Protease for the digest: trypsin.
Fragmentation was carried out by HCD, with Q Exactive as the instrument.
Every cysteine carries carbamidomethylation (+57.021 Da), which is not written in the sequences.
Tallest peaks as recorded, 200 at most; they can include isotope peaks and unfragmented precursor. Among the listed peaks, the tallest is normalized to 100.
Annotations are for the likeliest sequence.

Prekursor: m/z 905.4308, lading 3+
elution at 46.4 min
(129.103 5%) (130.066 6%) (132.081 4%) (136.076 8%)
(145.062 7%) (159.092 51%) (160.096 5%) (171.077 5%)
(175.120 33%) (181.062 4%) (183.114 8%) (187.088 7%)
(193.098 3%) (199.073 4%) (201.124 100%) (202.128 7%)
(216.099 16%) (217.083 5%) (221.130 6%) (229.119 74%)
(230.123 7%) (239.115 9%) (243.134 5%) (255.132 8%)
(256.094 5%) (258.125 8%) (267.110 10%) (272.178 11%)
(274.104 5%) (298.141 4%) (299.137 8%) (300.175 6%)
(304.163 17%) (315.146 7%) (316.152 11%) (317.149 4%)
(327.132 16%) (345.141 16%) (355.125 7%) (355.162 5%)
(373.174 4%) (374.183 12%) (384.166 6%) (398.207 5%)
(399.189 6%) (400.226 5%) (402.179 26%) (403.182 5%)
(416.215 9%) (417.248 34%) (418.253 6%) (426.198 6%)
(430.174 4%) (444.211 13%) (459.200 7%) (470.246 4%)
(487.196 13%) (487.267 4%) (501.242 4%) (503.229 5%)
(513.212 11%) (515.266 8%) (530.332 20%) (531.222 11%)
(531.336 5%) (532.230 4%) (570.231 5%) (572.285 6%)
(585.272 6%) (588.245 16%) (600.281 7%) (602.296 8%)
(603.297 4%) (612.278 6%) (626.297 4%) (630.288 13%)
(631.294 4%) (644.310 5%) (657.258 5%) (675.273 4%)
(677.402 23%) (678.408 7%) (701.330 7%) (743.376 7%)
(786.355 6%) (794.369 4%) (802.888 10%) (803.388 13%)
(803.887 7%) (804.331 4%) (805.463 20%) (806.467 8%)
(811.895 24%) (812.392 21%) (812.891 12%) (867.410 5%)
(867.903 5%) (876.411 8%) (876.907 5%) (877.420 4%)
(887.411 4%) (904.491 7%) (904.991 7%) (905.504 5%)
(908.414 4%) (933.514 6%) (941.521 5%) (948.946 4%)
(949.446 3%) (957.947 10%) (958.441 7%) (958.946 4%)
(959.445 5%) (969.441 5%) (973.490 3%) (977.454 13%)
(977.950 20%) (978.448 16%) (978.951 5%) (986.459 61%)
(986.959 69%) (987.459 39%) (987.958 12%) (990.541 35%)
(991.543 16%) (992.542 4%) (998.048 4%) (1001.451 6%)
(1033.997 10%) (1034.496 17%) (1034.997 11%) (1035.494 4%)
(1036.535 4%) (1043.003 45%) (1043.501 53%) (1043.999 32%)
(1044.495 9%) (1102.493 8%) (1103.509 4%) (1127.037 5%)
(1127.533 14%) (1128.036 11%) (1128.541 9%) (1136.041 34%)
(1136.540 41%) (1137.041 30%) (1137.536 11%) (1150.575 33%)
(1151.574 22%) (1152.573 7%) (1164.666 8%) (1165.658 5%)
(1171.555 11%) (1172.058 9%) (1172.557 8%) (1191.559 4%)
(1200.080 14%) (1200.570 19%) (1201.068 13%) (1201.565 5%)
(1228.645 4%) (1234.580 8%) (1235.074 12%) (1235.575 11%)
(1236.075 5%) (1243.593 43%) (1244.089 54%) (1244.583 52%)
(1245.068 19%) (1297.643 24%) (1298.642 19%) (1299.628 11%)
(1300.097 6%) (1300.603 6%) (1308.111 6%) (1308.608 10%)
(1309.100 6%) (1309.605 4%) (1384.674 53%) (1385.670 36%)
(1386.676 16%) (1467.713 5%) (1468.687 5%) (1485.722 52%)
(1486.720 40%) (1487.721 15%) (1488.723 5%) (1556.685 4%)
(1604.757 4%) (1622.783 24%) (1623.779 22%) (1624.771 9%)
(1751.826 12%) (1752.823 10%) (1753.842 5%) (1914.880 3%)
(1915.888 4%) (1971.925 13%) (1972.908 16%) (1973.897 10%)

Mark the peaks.
175.12 y1 +R
304.16 y2 +E
417.25 y3 +L
530.33 y4 +I
677.40 y5 +F
805.46 y6 +Q
933.51 y7 +Q
990.54 y8 +G
1150.58 y9 +C
1297.64 y10 +F
1384.67 y11 +S
1485.72 y12 +T
1622.78 y13 +H
811.90 y13^2
1751.83 y14 +E
876.41 y14^2
1914.88 y15 +Y
957.95 y15^2
1971.93 y16 +G
986.46 y16^2
1043.00 y17^2 +I
1136.04 y18^2 +W
1171.56 y19^2 +A
1200.08 y20^2 +G
1243.59 y21^2 +S
1308.11 y22^2 +E
229.12 b2 +VE
316.15 b3 +S
373.17 b4 +G
444.21 b5 +A
630.29 b6 +W
743.38 b7 +I
400.23 y3-17
1467.71 y12-18
1468.69 y12-17
802.89 y13-18^2
803.39 y13-17^2
867.41 y14-18^2
948.95 y15-18^2
977.45 y16-18^2
977.95 y16-17^2
1034.00 y17-18^2
1034.50 y17-17^2
1127.04 y18-18^2
1127.53 y18-17^2
1191.56 y20-17^2
1234.58 y21-18^2
298.14 b3-18
355.16 b4-18
426.20 b5-18
612.28 b6-18
201.12 a2
416.22 a5
602.30 a6
145.06 internal SG
199.07 internal ES-18
216.10 internal SGA
217.08 internal ES
239.12 internal HT
243.13 internal LE
256.09 internal ESG-18
258.13 internal AW
267.11 internal EH
274.10 internal ESG
315.15 internal GAW
345.14 internal ESGA
402.18 internal SGAW
430.17 internal YEH
487.20 internal GYEH
531.22 internal YEHT
136.08 immonium Y
159.09 immonium W
160.10 immonium W 13C
202.13 a2 13C
230.12 b2 13C
403.18 internal SGAW 13C
418.25 y3 13C
531.34 y4 13C
603.30 a6 13C
631.29 b6 13C
678.41 y5 13C
803.89 y13-17^2 13C
806.47 y6 13C
812.39 y13^2 13C
812.89 y13^2 13C2
876.91 y14^2 13C
949.45 y15-18^2 13C
958.44 y15^2 13C
958.95 y15^2 13C2
959.45 y15^2 13C3
978.45 y16-17^2 13C
978.95 y16-17^2 13C2
986.96 y16^2 13C
987.46 y16^2 13C2
987.96 y16^2 13C3
991.54 y8 13C
992.54 y8 13C2
1035.00 y17-17^2 13C
1035.49 y17-17^2 13C2
1043.50 y17^2 13C
1044.00 y17^2 13C2
1044.50 y17^2 13C3
1128.04 y18-17^2 13C
1128.54 y18-17^2 13C2
1136.54 y18^2 13C
1137.04 y18^2 13C2
1137.54 y18^2 13C3
1151.57 y9 13C
1152.57 y9 13C2
1172.06 y19^2 13C
1172.56 y19^2 13C2
1235.07 y21-18^2 13C
1235.58 y21-18^2 13C2
1236.08 y21-18^2 13C3
1244.09 y21^2 13C
1244.58 y21^2 13C2
1298.64 y10 13C
1308.61 y22^2 13C
1309.10 y22^2 13C2
1309.61 y22^2 13C3
1385.67 y11 13C
1386.68 y11 13C2
1486.72 y12 13C
1487.72 y12 13C2
1488.72 y12 13C3
1623.78 y13 13C
1624.77 y13 13C2
1752.82 y14 13C
1753.84 y14 13C2
1915.89 y15 13C

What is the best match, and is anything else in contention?
VESGAWIGYEHTSFCGQQFILER - 99%

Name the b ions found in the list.
b2, b3, b4, b5, b6 and b7.

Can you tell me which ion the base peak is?
m/z 201.124 is identified as a2, representing the first 2 residues (VE), charge 1+, minus CO.